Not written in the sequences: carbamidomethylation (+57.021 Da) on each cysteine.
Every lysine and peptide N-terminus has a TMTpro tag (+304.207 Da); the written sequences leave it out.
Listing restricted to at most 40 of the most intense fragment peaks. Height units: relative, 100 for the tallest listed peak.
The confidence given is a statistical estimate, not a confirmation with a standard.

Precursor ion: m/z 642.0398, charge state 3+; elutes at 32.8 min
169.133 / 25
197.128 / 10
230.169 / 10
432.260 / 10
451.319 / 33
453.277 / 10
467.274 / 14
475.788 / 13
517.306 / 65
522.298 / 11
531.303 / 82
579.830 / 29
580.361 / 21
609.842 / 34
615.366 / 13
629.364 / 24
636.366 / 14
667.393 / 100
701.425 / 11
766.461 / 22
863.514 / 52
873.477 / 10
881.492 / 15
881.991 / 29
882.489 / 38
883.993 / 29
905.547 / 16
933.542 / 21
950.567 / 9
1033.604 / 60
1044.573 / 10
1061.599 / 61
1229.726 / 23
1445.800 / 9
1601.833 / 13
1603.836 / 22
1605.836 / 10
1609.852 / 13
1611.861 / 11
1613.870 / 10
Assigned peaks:
451.319 y1 +K
580.361 y2 +E
667.393 y3 +S
766.461 y4 +V
863.514 y5 +P
432.260 y5++
933.542 b7
467.274 b7++
1061.599 b8 +Q
531.303 b8++
579.830 b9++ +P
629.364 b10++ +V
1445.800 y12-H2O
701.425 b4-NH3
1044.573 b8-NH3
522.298 b8-H2O++
905.547 a7
1033.604 a8
636.366 p-NH3+++
169.133 int(PV-CO)
197.128 int(PV)
Rank 1: RTGVAGSQPVSEK
Reliability: near certain, 99%
Modified residues: only the fixed ones; Molecular formula: C70[13C]14H144N20[15N]4O26; Calculated mass: 1923.1035 Da; Intensity explained: 63%; Protein: Vesicle transport protein USE1 (USE1, Q9NZ43); Location: 140-152; Protein's organism: Homo sapiens; Measured neutral mass: 1923.098 Da; Order not shown by the fragments: R1-S7

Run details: The sample comes from Homo sapiens. The sample: strain: SK-N-BE(2)C; material: cells; medium: DMEM with 10% fetal bovine serum; mixed conditions: Regorafenib vs DMSO vehicle, DHODH shRNA knockdown vs LacZ control; fraction: fraction 7. Digestion: trypsin. Instrument: Orbitrap Fusion Lumos; fragmentation: HCD.